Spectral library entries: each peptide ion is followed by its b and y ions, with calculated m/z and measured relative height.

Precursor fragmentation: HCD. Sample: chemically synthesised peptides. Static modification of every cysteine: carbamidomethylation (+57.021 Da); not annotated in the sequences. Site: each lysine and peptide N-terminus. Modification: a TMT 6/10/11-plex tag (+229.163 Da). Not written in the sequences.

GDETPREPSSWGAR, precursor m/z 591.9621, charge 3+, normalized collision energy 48
mz:175.119 int:1000 [y_1]
mz:246.156 int:70 [y_2]
mz:287.192 int:130 [b_1]
mz:303.178 int:170 [y_3]
mz:402.219 int:980 [b_2]
mz:443.235 int:90 [b_6++]
mz:489.257 int:100 [y_4]
mz:507.756 int:40 [b_7++]
mz:531.261 int:560 [b_3]
mz:571.789 int:30 [y_10++]
mz:576.289 int:90 [y_5]
mz:599.799 int:20 [b_9++]
mz:622.313 int:10 [y_11++]
mz:632.309 int:310 [b_4]
mz:643.315 int:20 [b_10++]
mz:663.321 int:120 [y_6]
mz:686.834 int:30 [y_12++]
mz:729.362 int:30 [b_5]
mz:760.374 int:330 [y_7]
mz:889.416 int:60 [y_8]

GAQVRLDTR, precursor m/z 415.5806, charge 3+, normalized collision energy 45
mz:175.119 int:590 [y_1]
mz:276.167 int:1000 [y_2]
mz:287.192 int:210 [b_1]
mz:358.229 int:390 [b_2]
mz:371.232 int:80 [b_5++]
mz:391.194 int:40 [y_3]
mz:485.288 int:70 [b_7++]
mz:486.287 int:280 [b_3]
mz:504.278 int:60 [y_4]
mz:585.356 int:90 [b_4]
mz:741.457 int:30 [b_5]

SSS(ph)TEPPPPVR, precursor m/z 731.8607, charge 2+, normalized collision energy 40
mz:175.119 int:550 [y_1]
mz:274.187 int:30 [y_2]
mz:317.202 int:170 [b_1]
mz:371.240 int:50 [y_3]
mz:404.234 int:130 [b_2]
mz:468.293 int:120 [y_4]
mz:565.346 int:120 [y_5]
mz:662.398 int:1000 [y_6]
mz:791.441 int:30 [y_7]
mz:801.323 int:110 [b_5]
mz:892.489 int:70 [y_8]

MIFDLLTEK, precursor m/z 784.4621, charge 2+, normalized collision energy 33
mz:361.211 int:1000 [b_1]
mz:376.276 int:680 [y_1]
mz:474.295 int:710 [b_2]
mz:505.318 int:250 [y_2]
mz:606.366 int:440 [y_3]
mz:621.363 int:190 [b_3]
mz:719.450 int:250 [y_4]
mz:736.390 int:680 [b_4]
mz:832.534 int:400 [y_5]
mz:849.474 int:180 [b_5]
mz:947.561 int:110 [y_6]
mz:962.558 int:120 [b_6]
mz:1063.606 int:50 [b_7]
mz:1094.630 int:190 [y_7]
mz:1192.649 int:40 [b_8]
mz:1207.714 int:100 [y_8]

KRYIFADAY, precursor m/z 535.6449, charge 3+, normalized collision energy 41
mz:182.081 int:550 [y_1]
mz:253.118 int:70 [y_2]
mz:372.268 int:60 [b_2++]
mz:510.342 int:140 [b_4++]
mz:583.876 int:210 [b_5++]
mz:619.395 int:150 [b_6++]
mz:676.908 int:1000 [b_7++]
mz:712.427 int:20 [b_8++]

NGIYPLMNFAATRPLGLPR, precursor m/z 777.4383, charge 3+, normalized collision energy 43
mz:175.119 int:250 [y_1]
mz:272.172 int:210 [y_2]
mz:344.213 int:230 [b_1]
mz:385.256 int:30 [y_3]
mz:401.235 int:560 [b_2]
mz:442.277 int:90 [y_4]
mz:490.804 int:30 [y_9++]
mz:514.319 int:830 [b_3]
mz:526.322 int:20 [y_10++]
mz:555.361 int:30 [y_5]
mz:599.856 int:20 [y_11++]
mz:652.414 int:420 [y_6]
mz:656.878 int:20 [y_12++]
mz:677.382 int:1000 [b_4]
mz:722.398 int:40 [y_13++]
mz:774.435 int:60 [b_5]
mz:778.940 int:30 [y_14++]
mz:827.466 int:230 [y_15++]
mz:839.950 int:20 [b_13++]
mz:887.519 int:310 [b_6]
mz:908.998 int:100 [y_16++]
mz:965.540 int:40 [y_17++]
mz:973.530 int:20 [b_16++]
mz:980.600 int:20 [y_9]
mz:994.051 int:60 [y_18++]
mz:1018.559 int:50 [b_7]
mz:1078.598 int:30 [b_18++]
mz:1132.602 int:60 [b_8]
mz:1198.705 int:20 [y_11]
mz:1443.789 int:20 [y_13]
mz:1653.926 int:30 [y_15]

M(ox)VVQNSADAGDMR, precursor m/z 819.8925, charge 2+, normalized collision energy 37
mz:175.119 int:120 [y_1]
mz:306.159 int:1000 [y_2]
mz:377.206 int:70 [b_1]
mz:476.274 int:60 [b_2]
mz:478.208 int:20 [y_4]
mz:549.245 int:490 [y_5]
mz:575.342 int:50 [b_3]
mz:664.272 int:20 [y_6]
mz:703.401 int:30 [b_4]
mz:735.309 int:30 [y_7]
mz:822.341 int:40 [y_8]
mz:936.384 int:90 [y_9]
mz:1064.443 int:100 [y_10]
mz:1090.540 int:40 [b_8]
mz:1163.511 int:170 [y_11]
mz:1262.579 int:140 [y_12]
mz:1333.625 int:50 [b_11]

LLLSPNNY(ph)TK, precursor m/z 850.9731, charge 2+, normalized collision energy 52
mz:343.254 int:1000 [b_1]
mz:376.276 int:140 [y_1]
mz:456.338 int:460 [b_2]
mz:477.323 int:80 [y_2]
mz:569.422 int:110 [b_3]
mz:656.454 int:40 [b_4]
mz:720.353 int:10 [y_3]
mz:834.396 int:10 [y_4]